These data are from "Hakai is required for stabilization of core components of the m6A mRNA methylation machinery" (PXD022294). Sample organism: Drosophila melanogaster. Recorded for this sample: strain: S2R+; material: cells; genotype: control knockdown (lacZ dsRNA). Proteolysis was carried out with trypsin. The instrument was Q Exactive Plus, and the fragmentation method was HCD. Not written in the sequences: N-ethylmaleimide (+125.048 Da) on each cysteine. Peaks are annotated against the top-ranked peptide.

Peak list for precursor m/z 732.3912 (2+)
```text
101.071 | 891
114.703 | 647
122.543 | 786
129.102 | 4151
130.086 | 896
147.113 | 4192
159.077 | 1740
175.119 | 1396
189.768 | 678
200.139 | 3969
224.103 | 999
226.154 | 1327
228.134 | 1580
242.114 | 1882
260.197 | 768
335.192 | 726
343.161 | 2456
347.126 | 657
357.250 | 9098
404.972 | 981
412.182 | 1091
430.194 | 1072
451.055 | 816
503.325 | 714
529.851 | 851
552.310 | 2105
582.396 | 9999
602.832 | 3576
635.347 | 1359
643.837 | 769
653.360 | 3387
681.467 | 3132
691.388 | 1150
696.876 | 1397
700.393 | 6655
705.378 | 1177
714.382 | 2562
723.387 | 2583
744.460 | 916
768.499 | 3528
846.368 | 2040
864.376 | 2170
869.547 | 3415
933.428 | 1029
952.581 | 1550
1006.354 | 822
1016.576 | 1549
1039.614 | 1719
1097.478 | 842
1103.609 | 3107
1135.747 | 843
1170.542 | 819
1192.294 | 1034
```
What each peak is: y1 +K = 147.113, y2 +L = 260.197, y3 +P = 357.250, y5 +PK = 582.396, y6 +V = 681.467, y7 +S = 768.499, y8 +T = 869.547, y9 +M[+15.9949] = 1016.576, y10 +S = 1103.609, y10++ = 552.310, y11++ +T = 602.832, y12++ +T = 653.360, y13++ +S = 696.876, b2 +AS = 159.077, y1-H2O = 129.102, y1-NH3 = 130.086, y9-CH4SO = 952.581, y10-CH4SO = 1039.614, b3-H2O = 242.114, b4-H2O = 343.161, b5-H2O = 430.194, b9-H2O = 864.376, prec-CH4SO++ = 700.393, prec-H2O++ = 723.387, int PK = 226.154
Peptide call: ASTTSM[+15.9949]TSVPKPLK - confident, 99%
PTMs: oxidation on M6; Monoisotopic mass: 1462.7701 Da; Mass error: -1.6 ppm; Share of listed intensity explained: 71%; Cleavages seen: 12 of 13; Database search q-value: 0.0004; Protein match: 26S proteasome non-ATPase regulatory subunit 2 (Rpn1, Q9VW54); Species: Drosophila melanogaster; Neutral mass: 1462.768 Da; Residues whose order the peaks leave open: P10-K11